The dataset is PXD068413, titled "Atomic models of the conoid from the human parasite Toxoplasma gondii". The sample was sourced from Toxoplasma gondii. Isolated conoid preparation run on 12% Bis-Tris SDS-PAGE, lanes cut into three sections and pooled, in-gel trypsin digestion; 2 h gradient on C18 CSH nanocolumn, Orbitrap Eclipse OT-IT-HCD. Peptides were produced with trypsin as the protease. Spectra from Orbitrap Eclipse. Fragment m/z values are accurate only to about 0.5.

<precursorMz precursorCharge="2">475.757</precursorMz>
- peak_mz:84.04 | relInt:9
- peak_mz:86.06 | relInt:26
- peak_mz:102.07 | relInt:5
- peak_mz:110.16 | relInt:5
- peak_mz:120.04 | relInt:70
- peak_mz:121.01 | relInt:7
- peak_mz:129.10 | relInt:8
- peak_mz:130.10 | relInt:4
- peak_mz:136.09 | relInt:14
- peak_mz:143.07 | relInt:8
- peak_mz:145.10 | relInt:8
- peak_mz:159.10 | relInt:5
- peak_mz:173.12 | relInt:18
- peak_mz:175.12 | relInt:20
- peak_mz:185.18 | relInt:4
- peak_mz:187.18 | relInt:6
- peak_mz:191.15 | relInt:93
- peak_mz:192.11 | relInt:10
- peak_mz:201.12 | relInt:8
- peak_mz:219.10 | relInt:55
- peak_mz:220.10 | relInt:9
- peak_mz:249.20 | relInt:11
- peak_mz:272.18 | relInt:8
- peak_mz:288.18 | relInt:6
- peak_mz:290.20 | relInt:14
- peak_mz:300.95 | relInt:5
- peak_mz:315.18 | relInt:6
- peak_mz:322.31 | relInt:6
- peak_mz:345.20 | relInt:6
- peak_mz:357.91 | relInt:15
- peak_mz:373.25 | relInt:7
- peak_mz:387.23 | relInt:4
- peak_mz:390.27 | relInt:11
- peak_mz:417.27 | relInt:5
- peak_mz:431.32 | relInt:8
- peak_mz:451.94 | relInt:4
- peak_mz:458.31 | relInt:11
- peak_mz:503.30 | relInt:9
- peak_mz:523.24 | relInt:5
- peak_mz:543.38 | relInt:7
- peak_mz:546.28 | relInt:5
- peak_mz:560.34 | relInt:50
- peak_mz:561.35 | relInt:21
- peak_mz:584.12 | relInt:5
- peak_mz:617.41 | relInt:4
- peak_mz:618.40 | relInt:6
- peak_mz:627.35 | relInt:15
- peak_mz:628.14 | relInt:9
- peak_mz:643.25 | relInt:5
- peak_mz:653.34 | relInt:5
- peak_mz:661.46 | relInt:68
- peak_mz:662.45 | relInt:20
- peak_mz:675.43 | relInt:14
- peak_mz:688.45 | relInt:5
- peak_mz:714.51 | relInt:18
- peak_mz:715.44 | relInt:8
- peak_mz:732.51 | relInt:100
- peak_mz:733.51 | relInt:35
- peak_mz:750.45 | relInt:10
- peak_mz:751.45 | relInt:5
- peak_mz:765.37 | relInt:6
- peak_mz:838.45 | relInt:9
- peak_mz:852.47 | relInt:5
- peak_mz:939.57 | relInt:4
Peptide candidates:
* AFATGLTNR	99%
Chemical formula: C41H67N13O13 | Theoretical neutral mass: 949.4981 Da | Matched intensity: 64% | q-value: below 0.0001 | Organism: Toxoplasma gondii
Peak annotations:
- peak_mz:84.04 | relInt:9 | ion:n/a
- peak_mz:86.06 | relInt:26 | ion:L/I immonium
- peak_mz:102.07 | relInt:5 | ion:n/a
- peak_mz:110.16 | relInt:5 | ion:n/a
- peak_mz:120.04 | relInt:70 | ion:F immonium
- peak_mz:121.01 | relInt:7 | ion:n/a
- peak_mz:129.10 | relInt:8 | ion:n/a
- peak_mz:130.10 | relInt:4 | ion:n/a
- peak_mz:136.09 | relInt:14 | ion:n/a
- peak_mz:143.07 | relInt:8 | ion:n/a
- peak_mz:145.10 | relInt:8 | ion:n/a
- peak_mz:159.10 | relInt:5 | ion:n/a
- peak_mz:173.12 | relInt:18 | ion:n/a
- peak_mz:175.12 | relInt:20 | ion:y1
- peak_mz:185.18 | relInt:4 | ion:n/a
- peak_mz:187.18 | relInt:6 | ion:n/a
- peak_mz:191.15 | relInt:93 | ion:a2
- peak_mz:192.11 | relInt:10 | ion:n/a
- peak_mz:201.12 | relInt:8 | ion:b2-H2O
- peak_mz:219.10 | relInt:55 | ion:b2
- peak_mz:220.10 | relInt:9 | ion:n/a
- peak_mz:249.20 | relInt:11 | ion:n/a
- peak_mz:272.18 | relInt:8 | ion:b3-H2O or y2-NH3
- peak_mz:288.18 | relInt:6 | ion:n/a
- peak_mz:290.20 | relInt:14 | ion:b3
- peak_mz:300.95 | relInt:5 | ion:n/a
- peak_mz:315.18 | relInt:6 | ion:n/a
- peak_mz:322.31 | relInt:6 | ion:n/a
- peak_mz:345.20 | relInt:6 | ion:n/a
- peak_mz:357.91 | relInt:15 | ion:y7-H2O(2+)
- peak_mz:373.25 | relInt:7 | ion:n/a
- peak_mz:387.23 | relInt:4 | ion:n/a
- peak_mz:390.27 | relInt:11 | ion:y3
- peak_mz:417.27 | relInt:5 | ion:n/a
- peak_mz:431.32 | relInt:8 | ion:n/a
- peak_mz:451.94 | relInt:4 | ion:n/a
- peak_mz:458.31 | relInt:11 | ion:n/a
- peak_mz:503.30 | relInt:9 | ion:y4
- peak_mz:523.24 | relInt:5 | ion:n/a
- peak_mz:543.38 | relInt:7 | ion:n/a
- peak_mz:546.28 | relInt:5 | ion:n/a
- peak_mz:560.34 | relInt:50 | ion:y5
- peak_mz:561.35 | relInt:21 | ion:b6
- peak_mz:584.12 | relInt:5 | ion:n/a
- peak_mz:617.41 | relInt:4 | ion:n/a
- peak_mz:618.40 | relInt:6 | ion:n/a
- peak_mz:627.35 | relInt:15 | ion:n/a
- peak_mz:628.14 | relInt:9 | ion:n/a
- peak_mz:643.25 | relInt:5 | ion:n/a
- peak_mz:653.34 | relInt:5 | ion:n/a
- peak_mz:661.46 | relInt:68 | ion:y6
- peak_mz:662.45 | relInt:20 | ion:n/a
- peak_mz:675.43 | relInt:14 | ion:n/a
- peak_mz:688.45 | relInt:5 | ion:n/a
- peak_mz:714.51 | relInt:18 | ion:y7-H2O
- peak_mz:715.44 | relInt:8 | ion:n/a
- peak_mz:732.51 | relInt:100 | ion:y7
- peak_mz:733.51 | relInt:35 | ion:y7 M+1
- peak_mz:750.45 | relInt:10 | ion:n/a
- peak_mz:751.45 | relInt:5 | ion:n/a
- peak_mz:765.37 | relInt:6 | ion:n/a
- peak_mz:838.45 | relInt:9 | ion:n/a
- peak_mz:852.47 | relInt:5 | ion:n/a
- peak_mz:939.57 | relInt:4 | ion:n/a